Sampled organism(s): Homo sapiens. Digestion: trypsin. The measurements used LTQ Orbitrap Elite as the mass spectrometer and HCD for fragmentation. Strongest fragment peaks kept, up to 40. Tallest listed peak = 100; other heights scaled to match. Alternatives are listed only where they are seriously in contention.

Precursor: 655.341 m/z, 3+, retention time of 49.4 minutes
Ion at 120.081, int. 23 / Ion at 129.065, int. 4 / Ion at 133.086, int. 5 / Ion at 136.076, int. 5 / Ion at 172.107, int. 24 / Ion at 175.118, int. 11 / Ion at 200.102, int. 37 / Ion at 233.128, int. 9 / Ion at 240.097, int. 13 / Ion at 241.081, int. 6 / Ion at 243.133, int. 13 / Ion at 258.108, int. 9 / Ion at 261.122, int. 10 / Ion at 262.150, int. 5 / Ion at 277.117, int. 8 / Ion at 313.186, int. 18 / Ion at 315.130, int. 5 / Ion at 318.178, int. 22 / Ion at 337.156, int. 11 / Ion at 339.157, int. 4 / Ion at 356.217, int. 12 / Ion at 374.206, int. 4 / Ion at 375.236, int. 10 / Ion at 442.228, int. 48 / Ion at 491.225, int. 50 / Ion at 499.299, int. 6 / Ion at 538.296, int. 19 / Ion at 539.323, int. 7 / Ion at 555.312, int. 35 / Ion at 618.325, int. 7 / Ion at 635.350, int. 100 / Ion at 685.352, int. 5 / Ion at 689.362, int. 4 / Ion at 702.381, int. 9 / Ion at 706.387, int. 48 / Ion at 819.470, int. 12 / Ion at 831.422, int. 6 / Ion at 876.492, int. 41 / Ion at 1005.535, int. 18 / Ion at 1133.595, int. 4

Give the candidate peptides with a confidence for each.
[Carbamidomethyl]-AALELFEQEGLAPYLSR (0.90)

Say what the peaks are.
y_1 = 175.118, y_2 = 262.150, y_3 = 375.236, y_4 = 538.296, y_5 = 635.350, y_5^2 = 318.178, y_6 = 706.387, y_7 = 819.470, y_8 = 876.492, y_9 = 1005.535, y_10 = 1133.595, b_1 = 129.065, b_2 = 200.102, b_3 = 313.186, b_4 = 442.228, b_5 = 555.312, b_6 = 702.381, b_7 = 831.422, y_5-17 = 618.325, y_6-17 = 689.362, a_2 = 172.107, internal PY-28 = 233.128, internal EQ-18 = 240.097, internal LE = 243.133, internal EQ = 258.108, internal PY = 261.122, internal FE = 277.117, internal QEG = 315.130, internal LEL = 356.217, internal PYL = 374.206, immonium F = 120.081, immonium Y = 136.076

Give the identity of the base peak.
The ion y_5 gives the peak at m/z 635.350; it corresponds to the last 5 residues (PYLSR), charge 1+.